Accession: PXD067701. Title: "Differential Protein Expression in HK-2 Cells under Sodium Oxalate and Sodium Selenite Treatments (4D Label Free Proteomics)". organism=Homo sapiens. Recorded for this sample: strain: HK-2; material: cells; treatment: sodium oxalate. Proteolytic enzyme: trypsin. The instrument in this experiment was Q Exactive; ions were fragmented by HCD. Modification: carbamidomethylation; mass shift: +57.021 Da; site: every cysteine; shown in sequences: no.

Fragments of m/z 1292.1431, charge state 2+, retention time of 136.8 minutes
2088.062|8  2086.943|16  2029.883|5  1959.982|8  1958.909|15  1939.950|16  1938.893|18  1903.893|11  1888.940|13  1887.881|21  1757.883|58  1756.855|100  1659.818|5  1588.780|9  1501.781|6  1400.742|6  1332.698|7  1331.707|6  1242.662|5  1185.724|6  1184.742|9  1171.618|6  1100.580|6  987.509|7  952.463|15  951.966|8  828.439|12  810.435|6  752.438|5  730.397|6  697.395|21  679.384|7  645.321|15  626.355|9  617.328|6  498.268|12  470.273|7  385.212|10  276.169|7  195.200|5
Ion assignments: 276.169 (y2 +TR); 645.321 (b6)
What it could be:
  AAFAHFPELYDFALSNVAEVDTR: 60%